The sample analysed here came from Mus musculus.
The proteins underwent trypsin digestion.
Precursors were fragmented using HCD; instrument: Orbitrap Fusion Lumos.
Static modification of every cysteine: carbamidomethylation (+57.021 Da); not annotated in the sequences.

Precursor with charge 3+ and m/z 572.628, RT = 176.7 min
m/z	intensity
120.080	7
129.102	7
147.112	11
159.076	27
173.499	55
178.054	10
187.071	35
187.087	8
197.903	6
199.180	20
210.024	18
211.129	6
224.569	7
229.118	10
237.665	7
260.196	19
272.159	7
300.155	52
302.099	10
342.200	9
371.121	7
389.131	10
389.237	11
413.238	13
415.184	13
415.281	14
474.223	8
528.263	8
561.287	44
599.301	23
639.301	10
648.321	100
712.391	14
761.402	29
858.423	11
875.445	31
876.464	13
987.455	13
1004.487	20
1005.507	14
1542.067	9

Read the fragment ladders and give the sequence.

Precursor record: m/z 572.628 | charge 3+ | neutral mass 1714.862 Da.

From a start of water plus a proton (19.018), the y ions read from the C-terminal end:
y1 147.112: +128.094 = K
y2 260.196: +113.084 = L/I
y3 389.237: +129.041 = E
y5 561.287: +172.050 = perhaps D + G (order unknown)
y6 648.321: +87.034 = S
y7 761.402: +113.081 = L/I
y8 875.445: +114.043 = N
y9 1004.487: +129.042 = E
From the final y ion to the whole peptide (MH+): 711.38 = a gap (residues unknown)

b ladder as read from the N-terminus, with a proton (1.007) as the base:
b ion 187.071: +186.064 = perhaps W, or A + D, or E + G (order unknown)
b ion 300.155: +113.084 = L/I
b ion 413.238: +113.083 = L/I
b ion 528.263: +115.025 = D
b ion 599.301: +71.038 = A
b ion 712.391: +113.090 = L/I

These singly charged ions give only part of the sequence: [186.064 Da]LLDALENLS[172.050 Da]ELK. Any L could be I.

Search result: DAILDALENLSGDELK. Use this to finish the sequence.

The gap of 186.064 is DA, calculated 186.064.
The gap of 172.050 is GD, calculated 172.048.
The whole peptide comes to 1714.863 Da, against 1714.862 measured.

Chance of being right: 99%
Explained peaks:
y1-18 129.102
y1 147.112
a2 159.076
b2 187.071
int LD 229.118
y2 260.196
a3 272.159
b3 300.155
int GDE 302.099
int ILD 342.200
int SGDE 389.131
y3 389.237
b4 413.238
int GDEL 415.184
b5 528.263
y5 561.287
b6 599.301
y6 648.321
b7 712.391
y7 761.402
y8-17 858.423
y8 875.445
y9-17 987.455
y9 1004.487